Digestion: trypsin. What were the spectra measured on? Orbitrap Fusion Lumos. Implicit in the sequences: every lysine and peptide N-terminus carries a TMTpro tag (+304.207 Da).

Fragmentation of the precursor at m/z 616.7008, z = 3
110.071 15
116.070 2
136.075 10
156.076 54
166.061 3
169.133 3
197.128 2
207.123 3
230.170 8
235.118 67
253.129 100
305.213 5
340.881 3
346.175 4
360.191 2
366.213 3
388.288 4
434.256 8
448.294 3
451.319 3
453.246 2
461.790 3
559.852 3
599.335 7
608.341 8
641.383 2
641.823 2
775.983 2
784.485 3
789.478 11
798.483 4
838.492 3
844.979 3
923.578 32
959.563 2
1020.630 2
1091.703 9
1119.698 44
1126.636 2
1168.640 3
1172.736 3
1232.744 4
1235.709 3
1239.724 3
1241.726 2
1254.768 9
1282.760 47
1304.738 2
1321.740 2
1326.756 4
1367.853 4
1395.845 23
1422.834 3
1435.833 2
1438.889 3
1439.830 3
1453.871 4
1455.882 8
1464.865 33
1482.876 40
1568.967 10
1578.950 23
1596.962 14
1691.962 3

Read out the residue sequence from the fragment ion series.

At charge 3+, a precursor m/z of 616.7008 gives a neutral mass of 1847.081 Da.

y series, reading in from the C-terminus, initial value water plus a proton (19.018):
y1 156.076: +137.058 = H
y2 253.129: +97.053 = P
y3 366.213: +113.084 = L/I
y4 453.246: +87.033 = S
Beyond the last y ion, up to the whole peptide (MH+): 1394.84 = residues left unassigned

The b series goes from the N-terminus, and its starting value is a proton (1.007):
b1 434.256: +433.249 = E with the terminal +304.21
b3 923.578: +489.322 = perhaps G + K(+304.21) (order unknown)
b4 1020.630: +97.052 = P
b5 1119.698: +99.068 = V
b6 1282.760: +163.062 = Y
b7 1395.845: +113.085 = L/I
b8 1482.876: +87.031 = S
Remaining mass between the last b ion and MH+ - H2O: 347.20 = residues left unassigned

Together the steps give E[489.322 Da]PVYLSLPH, with each open stretch written as its mass. L stands for leucine or isoleucine, which have the same mass.

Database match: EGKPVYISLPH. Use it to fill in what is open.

The gap of 489.322 is GK[+304.2071], calculated 489.324.
Whole peptide: calculated 1847.080 Da, measured 1847.081.

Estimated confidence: 99%
What each peak is: {"immonium H": 110.071, "immonium Y": 136.075, "y1": 156.076, "int(PV-CO)": 169.133, "int(PV)": 197.128, "y2-H2O": 235.118, "y2": 253.129, "tag ion": 305.213, "int(PVY)": 360.191, "y3": 366.213, "b1": 434.256, "y4": 453.246, "b9-H2O^2": 789.478, "b9^2": 798.483, "b10-NH3^2": 838.492, "b3": 923.578, "b4": 1020.630, "a5": 1091.703, "b5": 1119.698, "a6": 1254.768, "b6": 1282.760, "a7": 1367.853, "b7": 1395.845, "b8-H2O": 1464.865, "b8": 1482.876}